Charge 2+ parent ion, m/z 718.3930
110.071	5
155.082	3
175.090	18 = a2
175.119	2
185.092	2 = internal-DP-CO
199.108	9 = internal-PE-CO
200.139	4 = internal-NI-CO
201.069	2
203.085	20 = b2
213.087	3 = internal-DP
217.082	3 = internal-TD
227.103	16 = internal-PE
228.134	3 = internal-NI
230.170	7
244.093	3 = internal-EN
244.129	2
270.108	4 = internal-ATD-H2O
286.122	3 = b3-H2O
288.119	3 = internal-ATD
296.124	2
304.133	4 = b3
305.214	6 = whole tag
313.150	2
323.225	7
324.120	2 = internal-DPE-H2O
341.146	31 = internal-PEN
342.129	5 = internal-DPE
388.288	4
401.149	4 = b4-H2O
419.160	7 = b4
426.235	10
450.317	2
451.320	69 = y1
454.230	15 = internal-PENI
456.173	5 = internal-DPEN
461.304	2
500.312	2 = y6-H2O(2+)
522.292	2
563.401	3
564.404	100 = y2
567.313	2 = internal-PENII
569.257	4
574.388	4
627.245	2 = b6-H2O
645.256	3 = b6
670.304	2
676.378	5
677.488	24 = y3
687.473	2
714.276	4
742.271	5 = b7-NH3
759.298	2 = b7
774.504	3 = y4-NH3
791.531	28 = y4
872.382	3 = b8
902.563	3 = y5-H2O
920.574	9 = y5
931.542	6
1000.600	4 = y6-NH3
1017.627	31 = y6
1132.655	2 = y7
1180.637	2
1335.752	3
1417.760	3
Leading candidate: MATDPENIIK[TMTpro]
Reliability: 0.99
Modifications: a TMTpro tag on K10 | Monoisotopic mass: 1434.7713 Da | Precursor mass error: +0.1 ppm | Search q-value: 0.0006 | Protein match: Synaptophysin (Syp, P07825) | Protein's organism: Rattus norvegicus | Stretches of unproven order: M1-A2

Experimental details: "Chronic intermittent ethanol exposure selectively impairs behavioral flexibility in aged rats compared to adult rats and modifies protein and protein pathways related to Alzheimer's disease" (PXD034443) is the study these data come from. The sample comes from Rattus norvegicus. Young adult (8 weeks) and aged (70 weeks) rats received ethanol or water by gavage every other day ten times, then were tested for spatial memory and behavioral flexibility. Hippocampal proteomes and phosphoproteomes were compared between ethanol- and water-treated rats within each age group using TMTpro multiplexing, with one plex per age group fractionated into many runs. Recorded for this sample: material: hippocampus; time: young adult (8 weeks old at start); tmt mix: ethanol gavage and water gavage rats; fraction: 14. Peptides were produced with trypsin as the protease. Which instrument? Q Exactive HF.